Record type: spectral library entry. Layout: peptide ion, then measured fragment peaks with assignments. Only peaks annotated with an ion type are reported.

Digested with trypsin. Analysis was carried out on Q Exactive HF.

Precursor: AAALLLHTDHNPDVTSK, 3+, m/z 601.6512
1012.458: 131 [y9]
830.951: 156 [y15(2+)]
795.424: 179 [y14(2+)]
738.879: 294 [y13(2+)]
682.342: 296 [y12(2+)]
646.341: 508 [y6]
625.795: 345 [y11(2+)]
548.738: 94 [y10-17(2+)]
434.265: 206 [y4]
335.193: 265 [y3]
327.205: 160 [b4]
299.209: 135 [a4]
234.146: 168 [y2]
214.119: 645 [b3]
147.113: 330 [y1]
143.081: 1000 [b2]
130.087: 127 [y1-17]
129.103: 419 [y1-18]
Assignment confidence: secure, 99%

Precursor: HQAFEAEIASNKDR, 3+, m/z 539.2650
1003.524: 207 [y9]
932.486: 262 [y8]
813.357: 885 [b7]
803.444: 372 [y7]
690.352: 1000 [y6]
684.314: 419 [b6]
619.318: 571 [y5]
613.274: 419 [b5]
345.679: 191 [y6(2+)]
266.125: 380 [b2]
175.119: 526 [y1]
120.081: 341 [imm F]
Assignment confidence: secure, 99%

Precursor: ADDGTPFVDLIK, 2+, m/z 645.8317
1104.589: 75 [y10]
989.564: 98 [y9]
971.564: 31 [y9-18]
932.555: 31 [y8]
831.497: 1000 [y7]
734.445: 88 [y6]
685.393: 64 [internal-PFVDLI]
587.377: 96 [y5]
572.305: 262 [internal-PFVDL]
488.310: 125 [y4]
460.165: 70 [b5]
459.223: 295 [internal-PFVD]
442.150: 104 [b5-18]
432.174: 45 [a5]
416.253: 138 [y7(2+)]
389.131: 43 [internal-DDGT]
373.281: 62 [y3]
359.121: 58 [b4]
344.197: 82 [internal-PFV]
341.109: 28 [b4-18]
328.186: 38 [internal-VDL]
302.097: 130 [b3]
288.083: 62 [internal-DDG]
284.089: 29 [b3-18]
274.103: 74 [a3]
260.197: 231 [y2]
245.127: 117 [internal-PF]
231.060: 57 [internal-DD]
217.134: 79 [internal-PF-28]
187.071: 289 [b2]
173.055: 49 [internal-DG]
159.076: 198 [a2]
147.112: 420 [y1]
130.086: 173 [y1-17]
129.102: 327 [y1-18]
120.081: 195 [imm F]
Assignment confidence: secure, 99%

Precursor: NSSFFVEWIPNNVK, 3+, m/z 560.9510
999.526: 29 [y8]
870.486: 55 [y7]
811.358: 30 [b7]
794.341: 34 [b7-17]
684.404: 78 [y6]
682.315: 22 [b6]
665.295: 39 [b6-17]
583.248: 41 [b5]
571.319: 1000 [y5]
554.297: 81 [y5-17]
474.267: 68 [y4]
457.243: 43 [y4-17]
436.184: 33 [b4]
425.214: 167 [internal-PNNV]
418.174: 53 [b4-18]
408.187: 33 [a4]
382.178: 34 [internal-SFF]
376.185: 49 [internal-FVE]
364.167: 23 [internal-SFF-18]
360.224: 71 [y3]
326.146: 233 [internal-PNN]
316.129: 19 [internal-EW]
298.117: 40 [internal-EW-18]
295.144: 39 [internal-FF]
289.115: 18 [b3]
288.133: 31 [internal-EW-28]
286.164: 147 [y5(2+)]
271.105: 53 [b3-18]
267.150: 21 [internal-FF-28]
235.108: 39 [internal-SF]
229.118: 23 [internal-VE]
229.092: 39 [internal-NN]
212.102: 94 [internal-PN]
211.144: 42 [internal-IP]
202.083: 107 [b2]
183.149: 134 [internal-IP-28]
174.087: 58 [a2]
159.092: 594 [imm W]
147.113: 46 [y1]
130.086: 35 [y1-17]
129.103: 63 [y1-18]
120.081: 226 [imm F]
Assignment confidence: secure, 99%

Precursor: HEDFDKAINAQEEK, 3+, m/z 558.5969
902.456: 153 [y8]
831.420: 160 [y7]
825.361: 96 [b7-18]
718.340: 264 [y6]
644.228: 193 [b5]
604.295: 143 [y5]
422.186: 205 [b7(2+)]
413.180: 202 [b7-18(2+)]
382.137: 99 [b3]
377.662: 69 [b6-18(2+)]
267.110: 190 [b2]
239.114: 79 [a2]
147.113: 235 [y1]
130.087: 193 [y1-17]
129.102: 1000 [y1-18]
120.082: 101 [imm F]
Assignment confidence: secure, 99%

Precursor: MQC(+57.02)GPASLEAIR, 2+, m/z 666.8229
1073.542: 1000 [y10]
913.512: 626 [y9]
856.483: 375 [y8]
688.403: 251 [y6]
359.241: 191 [y3]
260.107: 388 [b2]
175.120: 648 [y1]
133.043: 115 [imm C(cam)]
Assignment confidence: secure, 99%